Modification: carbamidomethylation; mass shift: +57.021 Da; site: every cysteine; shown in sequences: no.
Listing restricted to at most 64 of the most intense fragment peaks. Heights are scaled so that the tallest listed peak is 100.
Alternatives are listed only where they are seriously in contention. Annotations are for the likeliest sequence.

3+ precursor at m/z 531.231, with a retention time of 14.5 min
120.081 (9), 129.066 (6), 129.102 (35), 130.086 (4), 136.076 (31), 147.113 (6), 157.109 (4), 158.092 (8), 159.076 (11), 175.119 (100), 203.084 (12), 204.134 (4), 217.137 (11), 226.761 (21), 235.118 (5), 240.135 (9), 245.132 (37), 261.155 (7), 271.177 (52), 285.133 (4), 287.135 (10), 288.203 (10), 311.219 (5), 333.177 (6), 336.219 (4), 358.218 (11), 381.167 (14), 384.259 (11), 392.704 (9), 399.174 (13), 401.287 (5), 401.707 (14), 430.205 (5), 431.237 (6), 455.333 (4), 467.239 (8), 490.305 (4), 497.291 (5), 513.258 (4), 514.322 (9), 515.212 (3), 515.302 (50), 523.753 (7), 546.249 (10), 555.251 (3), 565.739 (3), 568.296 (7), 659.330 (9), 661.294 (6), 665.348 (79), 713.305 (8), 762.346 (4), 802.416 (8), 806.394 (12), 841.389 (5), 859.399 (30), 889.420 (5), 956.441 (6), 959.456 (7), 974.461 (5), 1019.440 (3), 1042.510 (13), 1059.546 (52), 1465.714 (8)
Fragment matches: {"y1 +K": 147.113, "y3 +FH": 431.237, "y5 +DD": 661.294, "y6 +T": 762.346, "y7 +P": 859.399, "y7²⁺": 430.205, "y8 +C": 1019.440, "b2 +TG": 159.076, "b3 +Q": 287.135, "y1-H2O": 129.102, "y1-NH3": 130.086, "y7-H2O": 841.389, "y9-NH3²⁺": 565.739, "b6-H2O": 555.251, "imm F": 120.081}
Top candidate: TGQSAQCPTDDFHK - fairly confident
Modifications: only the fixed ones
Calculated monoisotopic mass: 1590.6733 Da
Share of listed intensity explained: 16%
Cleavages seen: 8 of 13
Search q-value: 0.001
Measured neutral mass: 1590.671 Da
Residues the ladder does not order: T1-G2, S4-Q6, F12-H13

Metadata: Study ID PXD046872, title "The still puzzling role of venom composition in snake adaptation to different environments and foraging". Sample conditions: material: venom (pooled per species); extract: in-solution tryptic digest (FASP); setting: wild-caught, Amazon rainforest. The digestion used trypsin. Analysis was carried out on Orbitrap Exploris 480.